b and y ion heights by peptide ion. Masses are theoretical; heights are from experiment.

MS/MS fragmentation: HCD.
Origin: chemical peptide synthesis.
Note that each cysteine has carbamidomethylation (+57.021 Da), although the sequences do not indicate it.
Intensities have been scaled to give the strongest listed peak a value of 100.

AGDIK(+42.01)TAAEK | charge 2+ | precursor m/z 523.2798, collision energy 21
129.066(8) "b2"
147.113(12) "y1"
244.093(30) "b3"
276.155(9) "y2"
345.195(3) "y6^2"
347.193(15) "y3"
357.177(26) "b4"
401.737(22) "y7^2"
418.230(16) "y4"
459.251(47) "y8^2"
487.761(22) "y9^2"
519.277(66) "y5"
527.282(27) "b5"
628.330(6) "b6"
689.383(100) "y6"
699.367(7) "b7"
770.404(5) "b8"
802.467(17) "y7"
899.447(9) "b9"
917.494(11) "y8"
974.515(7) "y9"

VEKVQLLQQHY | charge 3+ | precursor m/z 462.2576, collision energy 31
182.081(100) "y1"
229.118(67) "b2"
319.140(46) "y2"
344.674(3) "y5^2"
349.216(5) "b6^2"
357.213(18) "b3"
447.199(10) "y3"
456.282(5) "b4"
575.257(23) "y4"
578.827(18) "y9^2"
584.340(15) "b5"
643.349(26) "y10^2"
688.341(28) "y5"
697.424(16) "b6"
801.425(13) "y6"
929.484(7) "y7"
1028.552(10) "y8"

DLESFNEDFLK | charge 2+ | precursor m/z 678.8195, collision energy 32
147.113(32) "y1"
229.118(100) "b2"
260.197(19) "y2"
358.161(26) "b3"
407.265(29) "y3"
445.193(6) "b4"
522.292(23) "y4"
651.335(19) "y5"
765.378(42) "y6"
912.446(35) "y7"
999.478(97) "y8"
1128.521(55) "y9"

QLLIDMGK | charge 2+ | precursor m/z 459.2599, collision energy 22
147.113(4) "y1"
204.134(15) "y2"
242.150(23) "b2"
282.147(3) "y5^2"
335.175(47) "y3"
338.689(40) "y6^2"
355.234(9) "b3"
395.231(2) "y7^2"
450.202(100) "y4"
563.286(87) "y5"
583.345(2) "b5"
676.370(86) "y6"
771.407(2) "b7"
789.454(7) "y7"

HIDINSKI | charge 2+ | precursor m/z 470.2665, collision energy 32
132.102(13) "y1"
240.134(1) "b4^2"
251.150(100) "b2"
260.197(27) "y2"
297.156(2) "b5^2"
347.229(14) "y3"
366.177(59) "b3"
404.719(6) "b7^2"
461.272(21) "y4"
479.261(54) "b4"
574.356(9) "y5"
593.304(61) "b5"
680.336(49) "b6"
689.383(43) "y6"
802.467(20) "y7"
808.431(8) "b7"

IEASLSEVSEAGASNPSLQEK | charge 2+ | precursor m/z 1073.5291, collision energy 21
147.113(9) "y1"
276.155(11) "y2"
401.203(8) "b4"
404.214(29) "y3"
514.287(10) "b5"
517.298(9) "y4"
601.319(7) "b6"
701.383(81) "y6"
815.426(37) "y7"
829.430(41) "b8"
902.458(47) "y8"
916.462(13) "b9"
916.947(12) "y18^2"
952.466(16) "y19^2"
973.495(26) "y9"
1030.516(100) "y10"
1045.505(43) "b10"
1101.553(67) "y11"
1116.542(44) "b11"
1173.563(15) "b12"
1230.596(34) "y12"
1244.600(17) "b13"
1317.628(77) "y13"
1331.633(10) "b14"
1445.675(21) "b15"
1545.739(20) "y15"
1632.771(35) "y16"
1742.844(8) "b18"

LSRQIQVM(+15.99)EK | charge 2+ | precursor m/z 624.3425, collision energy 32
147.113(92) "y1"
201.123(22) "b2"
276.155(57) "y2"
357.224(29) "b3"
363.716(32) "b6^2"
413.251(35) "b7^2"
423.191(48) "y3"
485.283(20) "b4"
522.259(23) "y4"
524.284(8) "y8^2"
567.800(11) "y9^2"
598.367(47) "b5"
650.318(11) "y5"
726.426(100) "b6"
825.494(98) "b7"
891.460(9) "y7"
972.530(42) "b8"
1101.572(29) "b9"